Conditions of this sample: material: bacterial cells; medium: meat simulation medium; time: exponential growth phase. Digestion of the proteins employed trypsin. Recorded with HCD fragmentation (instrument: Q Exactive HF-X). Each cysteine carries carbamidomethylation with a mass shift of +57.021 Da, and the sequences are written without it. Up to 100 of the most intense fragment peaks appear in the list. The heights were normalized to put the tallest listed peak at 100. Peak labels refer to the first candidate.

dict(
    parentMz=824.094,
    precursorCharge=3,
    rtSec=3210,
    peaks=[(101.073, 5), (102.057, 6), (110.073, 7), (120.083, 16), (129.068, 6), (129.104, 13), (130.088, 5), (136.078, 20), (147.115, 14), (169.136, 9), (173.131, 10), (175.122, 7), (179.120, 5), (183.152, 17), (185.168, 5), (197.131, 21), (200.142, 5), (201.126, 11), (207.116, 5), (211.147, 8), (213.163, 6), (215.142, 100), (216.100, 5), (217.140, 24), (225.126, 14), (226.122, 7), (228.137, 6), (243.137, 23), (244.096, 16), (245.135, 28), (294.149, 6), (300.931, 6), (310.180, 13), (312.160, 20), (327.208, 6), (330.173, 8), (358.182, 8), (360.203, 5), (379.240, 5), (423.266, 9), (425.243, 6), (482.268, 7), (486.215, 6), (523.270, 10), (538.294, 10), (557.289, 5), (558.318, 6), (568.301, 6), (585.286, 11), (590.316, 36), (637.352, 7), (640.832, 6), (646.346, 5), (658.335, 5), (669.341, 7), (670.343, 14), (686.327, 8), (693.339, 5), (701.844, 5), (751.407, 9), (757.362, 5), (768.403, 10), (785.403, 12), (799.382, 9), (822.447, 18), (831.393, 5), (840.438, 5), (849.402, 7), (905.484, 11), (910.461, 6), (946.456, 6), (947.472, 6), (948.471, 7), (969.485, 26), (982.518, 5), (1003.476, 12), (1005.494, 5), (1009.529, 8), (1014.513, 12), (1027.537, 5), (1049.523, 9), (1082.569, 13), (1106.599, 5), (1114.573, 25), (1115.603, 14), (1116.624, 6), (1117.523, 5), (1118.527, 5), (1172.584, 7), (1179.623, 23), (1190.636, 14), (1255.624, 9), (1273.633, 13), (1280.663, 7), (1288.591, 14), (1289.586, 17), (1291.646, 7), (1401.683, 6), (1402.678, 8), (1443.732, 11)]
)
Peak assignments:
immonium Q: 101.073
a1: 102.057
immonium H: 110.073
y1-H2O: 129.104
y1-NH3: 130.088
immonium Y: 136.078
y1: 147.115
int. IS-CO: 173.131
int. PI-CO: 183.152
int. IS: 201.126
int. PI: 211.147
a2: 215.142
b2-H2O: 225.126
b2: 243.137
y2: 310.180
b3-H2O: 312.160
b3: 330.173
int. PIM[Oxidation]: 358.182
y3: 423.266
b4-H2O: 425.243
b5-H2O: 482.268
int. GYQH: 486.215
y4: 538.294
y10-CH4SO++: 558.318
y10++: 590.316
y6: 751.407
y7: 822.447
y14++: 840.438
y8-CH4SO: 905.484
b8-H2O: 910.461
y8: 969.485
y17-CH4SO++: 982.518
b9-H2O: 1009.529
y17++: 1014.513
b9: 1027.537
y9: 1082.569
y19++: 1114.573
b10-H2O: 1172.584
y10: 1179.623
b11-H2O: 1273.633
y11: 1280.663
b11: 1291.646
y12: 1443.732
First choice: EISLGYQHVYTPIM[Oxidation]ANVDLYK (0.99)
Modifications: oxidation on M14; Molecular formula: C113H172N26O34S; Calculated monoisotopic mass: 2469.2250 Da; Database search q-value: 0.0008; Source protein: Threonine--tRNA ligase (thrS, A0A2R7ZZW9); Order not shown by the fragments: E1-I2, G5-Q7, H8-V9, N16-V17
Apparently also in the isolation window: IMIGNNGFEFYNAR, charge 2, m/z 823.40; its peaks: y1 175.122, b2 245.135, y3 360.203, y4 523.270, y5 670.343, y6 799.382, y7 946.456, y8 1003.476, y9 1117.523, y11 1288.591